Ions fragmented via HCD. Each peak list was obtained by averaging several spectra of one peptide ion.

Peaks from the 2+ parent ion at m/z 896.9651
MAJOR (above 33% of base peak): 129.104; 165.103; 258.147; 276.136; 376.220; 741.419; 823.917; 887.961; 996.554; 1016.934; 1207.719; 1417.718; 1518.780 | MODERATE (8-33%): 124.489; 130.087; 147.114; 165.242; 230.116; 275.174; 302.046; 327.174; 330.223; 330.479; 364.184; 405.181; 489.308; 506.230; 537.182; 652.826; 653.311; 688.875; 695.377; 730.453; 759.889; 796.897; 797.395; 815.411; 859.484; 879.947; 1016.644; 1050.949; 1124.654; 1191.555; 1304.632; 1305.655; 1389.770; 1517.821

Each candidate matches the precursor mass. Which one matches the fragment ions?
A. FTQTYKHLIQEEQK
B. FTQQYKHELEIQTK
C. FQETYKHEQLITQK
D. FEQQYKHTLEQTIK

Chosen: C (FQETYKHEQLITQK).

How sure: 0.99
Explained peaks: y1 (147.114) | y2 (275.174) | y3 (376.220) | y4 (489.308) | y6 (730.453) | y7 (859.484) | y8 (996.554) | y9 (1124.654) | y12 (1517.821) | b2 (276.136) | b3 (405.181) | b4 (506.230) | b6 (797.395) | b9 (1191.555) | b10 (1304.632) | b10(2+) (652.826) | b11 (1417.718) | b12 (1518.780) | b12(2+) (759.889) | b13(2+) (823.917) | y1-H2O (129.104) | y1-NH3 (130.087) | y2-NH3 (258.147) | b13-NH3(2+) (815.411) | parent-H2O(2+) (887.961) | internal TQ (230.116) | b10 iso1 (1305.655)